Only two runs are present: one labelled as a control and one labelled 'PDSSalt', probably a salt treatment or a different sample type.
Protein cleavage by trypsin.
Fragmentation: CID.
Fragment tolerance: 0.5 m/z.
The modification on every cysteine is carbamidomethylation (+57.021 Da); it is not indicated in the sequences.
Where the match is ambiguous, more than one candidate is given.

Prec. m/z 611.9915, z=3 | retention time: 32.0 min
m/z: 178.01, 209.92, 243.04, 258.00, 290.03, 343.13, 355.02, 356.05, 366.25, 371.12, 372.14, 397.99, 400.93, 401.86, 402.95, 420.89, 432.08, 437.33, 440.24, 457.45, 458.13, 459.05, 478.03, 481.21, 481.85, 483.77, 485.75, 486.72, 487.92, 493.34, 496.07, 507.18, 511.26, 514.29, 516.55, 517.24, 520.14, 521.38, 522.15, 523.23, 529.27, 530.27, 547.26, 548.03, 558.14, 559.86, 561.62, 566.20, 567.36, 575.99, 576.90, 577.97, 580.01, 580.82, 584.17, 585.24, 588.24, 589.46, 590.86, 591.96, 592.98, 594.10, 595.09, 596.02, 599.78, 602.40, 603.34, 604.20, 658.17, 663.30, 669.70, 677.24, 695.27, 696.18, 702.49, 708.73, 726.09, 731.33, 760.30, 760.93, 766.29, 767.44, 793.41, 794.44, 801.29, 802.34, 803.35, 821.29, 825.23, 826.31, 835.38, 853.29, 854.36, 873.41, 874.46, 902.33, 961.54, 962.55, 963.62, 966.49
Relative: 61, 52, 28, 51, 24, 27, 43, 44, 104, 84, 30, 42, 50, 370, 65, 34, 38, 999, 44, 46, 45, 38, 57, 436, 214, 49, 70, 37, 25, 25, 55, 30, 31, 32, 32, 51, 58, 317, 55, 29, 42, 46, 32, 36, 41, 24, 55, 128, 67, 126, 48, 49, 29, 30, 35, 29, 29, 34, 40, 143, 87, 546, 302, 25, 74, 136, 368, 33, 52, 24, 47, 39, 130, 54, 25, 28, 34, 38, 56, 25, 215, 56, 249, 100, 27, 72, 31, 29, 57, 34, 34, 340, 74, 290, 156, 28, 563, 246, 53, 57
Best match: DHAPAPAAAAPAPAPAAAAPK, 98%
Modifications: none | Molecular formula: C82H128N24O24 | Theoretical neutral mass: 1832.9533 Da | Matched intensity: 40% | Bonds covered: 4 of 20 | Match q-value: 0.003 | Stretches of unproven order: D1-A8, P11-A12, P13-K21
Interpreted peaks:
- 793.41: y9
- 961.54: y11
- 481.21: y11 2+
- 731.33: b8
- 366.25: b8 2+
- 802.34: b9
- 401.86: b9 2+
- 873.41: b10
- 437.33: b10 2+
- 521.38: b12 2+
- 794.44: y9 isotope
- 803.35: b9 isotope
- 874.46: b10 isotope
- 962.55: y11 isotope